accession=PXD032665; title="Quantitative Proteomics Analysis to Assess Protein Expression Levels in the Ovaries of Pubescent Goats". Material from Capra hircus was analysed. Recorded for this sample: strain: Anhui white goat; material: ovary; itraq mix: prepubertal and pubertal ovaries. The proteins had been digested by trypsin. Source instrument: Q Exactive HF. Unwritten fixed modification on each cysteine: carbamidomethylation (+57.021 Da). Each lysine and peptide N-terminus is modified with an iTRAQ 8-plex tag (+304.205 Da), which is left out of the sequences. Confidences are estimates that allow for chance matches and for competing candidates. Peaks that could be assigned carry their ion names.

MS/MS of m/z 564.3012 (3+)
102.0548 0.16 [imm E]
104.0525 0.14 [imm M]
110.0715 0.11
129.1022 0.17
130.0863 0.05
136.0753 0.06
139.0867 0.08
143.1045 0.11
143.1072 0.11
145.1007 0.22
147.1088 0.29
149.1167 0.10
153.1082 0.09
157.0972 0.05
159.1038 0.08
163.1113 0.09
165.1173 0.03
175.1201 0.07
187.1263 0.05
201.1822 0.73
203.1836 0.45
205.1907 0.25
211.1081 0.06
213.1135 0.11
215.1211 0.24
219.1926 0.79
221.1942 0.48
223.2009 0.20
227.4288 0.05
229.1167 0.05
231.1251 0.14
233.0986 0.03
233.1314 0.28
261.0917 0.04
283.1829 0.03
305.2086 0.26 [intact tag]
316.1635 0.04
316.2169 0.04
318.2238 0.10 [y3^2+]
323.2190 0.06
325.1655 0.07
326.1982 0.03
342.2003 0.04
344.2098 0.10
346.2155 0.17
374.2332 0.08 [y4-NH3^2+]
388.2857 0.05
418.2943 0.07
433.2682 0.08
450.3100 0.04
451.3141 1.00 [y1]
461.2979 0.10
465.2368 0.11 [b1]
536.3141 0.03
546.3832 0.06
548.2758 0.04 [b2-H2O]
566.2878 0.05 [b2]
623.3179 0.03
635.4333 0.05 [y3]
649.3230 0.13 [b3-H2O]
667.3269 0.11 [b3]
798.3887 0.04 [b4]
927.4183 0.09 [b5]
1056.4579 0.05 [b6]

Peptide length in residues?
The peptide has 9 residues.

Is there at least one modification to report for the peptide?
No reportable modification.

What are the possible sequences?
CTTMEEALK (confident, 99%)

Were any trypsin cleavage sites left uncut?
No missed sites.

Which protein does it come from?
Complement component C7 (C7, A0A452EW20), residues 353 to 361.

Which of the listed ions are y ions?
y1 and y3.